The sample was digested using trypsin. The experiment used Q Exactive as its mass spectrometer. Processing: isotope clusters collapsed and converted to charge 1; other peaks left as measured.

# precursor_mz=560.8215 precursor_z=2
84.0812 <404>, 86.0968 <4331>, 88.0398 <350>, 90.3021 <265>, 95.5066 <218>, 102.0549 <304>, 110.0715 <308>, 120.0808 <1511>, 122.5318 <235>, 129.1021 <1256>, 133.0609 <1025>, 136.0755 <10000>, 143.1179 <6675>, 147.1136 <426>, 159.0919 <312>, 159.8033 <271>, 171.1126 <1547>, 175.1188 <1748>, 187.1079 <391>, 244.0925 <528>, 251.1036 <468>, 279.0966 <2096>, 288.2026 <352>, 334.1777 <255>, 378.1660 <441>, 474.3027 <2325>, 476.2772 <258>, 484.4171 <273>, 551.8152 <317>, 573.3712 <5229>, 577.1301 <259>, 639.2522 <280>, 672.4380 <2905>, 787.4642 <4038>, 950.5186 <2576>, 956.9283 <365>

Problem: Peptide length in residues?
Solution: Length: 10 residues.

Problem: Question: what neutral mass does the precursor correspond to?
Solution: 1119.628 Da [(m/z − 1.00728) × 2].

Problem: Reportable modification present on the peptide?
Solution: None.

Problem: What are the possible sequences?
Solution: GLYDVVSVLR
Match confidence: 99%

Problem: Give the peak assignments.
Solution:
86.0968	imm L/I
88.0398	imm D
136.0755	imm Y
143.1179	a2
171.1126	b2
175.1188	y1
187.1079	VS internal
251.1036	YD-CO internal
279.0966	YD internal
288.2026	y2
334.1777	b3
378.1660	YDV internal
474.3027	y4
551.8152	precursor-H2O++
573.3712	y5
672.4380	y6
787.4642	y7

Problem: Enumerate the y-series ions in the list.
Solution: y1, y2, y4, y5, y6 and y7.

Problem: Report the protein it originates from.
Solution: ICOS ligand (ICOSLG, O75144), residues 195 to 204.

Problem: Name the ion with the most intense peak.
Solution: The annotation at m/z 136.0755 is imm Y, which stands for the immonium ion of tyrosine.